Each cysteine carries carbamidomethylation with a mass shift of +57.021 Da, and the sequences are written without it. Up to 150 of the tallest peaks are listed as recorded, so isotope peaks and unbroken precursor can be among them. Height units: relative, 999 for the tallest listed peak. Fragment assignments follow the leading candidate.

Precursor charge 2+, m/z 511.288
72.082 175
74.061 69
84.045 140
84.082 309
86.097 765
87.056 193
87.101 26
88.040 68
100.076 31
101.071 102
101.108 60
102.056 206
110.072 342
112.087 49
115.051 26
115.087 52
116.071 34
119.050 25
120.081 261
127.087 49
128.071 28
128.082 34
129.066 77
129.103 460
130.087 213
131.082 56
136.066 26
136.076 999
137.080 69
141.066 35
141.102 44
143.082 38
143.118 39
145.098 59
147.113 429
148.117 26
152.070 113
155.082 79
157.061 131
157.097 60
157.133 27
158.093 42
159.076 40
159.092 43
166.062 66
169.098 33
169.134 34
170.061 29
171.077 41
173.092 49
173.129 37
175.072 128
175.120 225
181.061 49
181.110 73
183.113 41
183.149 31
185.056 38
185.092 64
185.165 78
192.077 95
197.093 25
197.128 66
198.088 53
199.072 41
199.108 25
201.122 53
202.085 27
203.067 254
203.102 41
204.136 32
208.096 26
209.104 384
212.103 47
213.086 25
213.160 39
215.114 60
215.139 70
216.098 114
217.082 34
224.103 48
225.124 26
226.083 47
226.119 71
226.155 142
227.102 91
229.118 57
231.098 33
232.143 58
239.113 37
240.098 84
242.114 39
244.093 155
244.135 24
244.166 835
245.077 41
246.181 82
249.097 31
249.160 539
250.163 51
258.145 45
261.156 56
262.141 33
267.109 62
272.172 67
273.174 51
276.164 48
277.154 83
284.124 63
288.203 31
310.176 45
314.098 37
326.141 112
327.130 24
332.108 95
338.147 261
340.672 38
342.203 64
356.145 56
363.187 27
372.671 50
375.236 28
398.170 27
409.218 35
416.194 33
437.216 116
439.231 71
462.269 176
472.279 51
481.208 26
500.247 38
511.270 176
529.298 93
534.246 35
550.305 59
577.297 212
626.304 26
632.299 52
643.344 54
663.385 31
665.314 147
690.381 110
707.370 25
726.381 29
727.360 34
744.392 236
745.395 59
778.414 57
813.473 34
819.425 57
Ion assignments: y1 +K 147.113, y2 +P 244.166, y4 +LD 472.279, y7 +EVL 813.473, b2 +AH 209.104, b3 +E 338.147, b4 +V 437.216, b5 +L 550.305, b6 +L 663.385, b7 +D 778.414, y1-H2O 129.103, y1-NH3 130.087, y2-H2O 226.155, a2 181.110, a4 409.218, EVL internal 342.203, imm(V) 72.082, imm(E-H2O) 84.045, imm(K-NH3) 84.082, imm(L/I) 86.097, imm(D) 88.040, imm(K) 101.108, imm(E) 102.056, imm(H) 110.072, imm(L/I) M+1 87.101, y1 M+1 148.117
Putative peptide: AHEVLLDPK
Confidence: 0.99
Next best: n/a
Calculated mass: 1020.5604 Da
Explained intensity: 37%
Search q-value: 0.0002
From protein: J domain-containing protein (dnj-9, P91243)
Protein positions: 77-85

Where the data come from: The study covers Caenorhabditis elegans and Homo sapiens. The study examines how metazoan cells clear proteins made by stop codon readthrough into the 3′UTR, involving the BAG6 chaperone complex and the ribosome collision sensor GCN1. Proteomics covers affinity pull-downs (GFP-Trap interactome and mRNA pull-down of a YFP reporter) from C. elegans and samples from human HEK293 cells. Proteins were subjected to digestion with trypsin. The mass spectrometer used was Q Exactive HF, with HCD as the fragmentation method.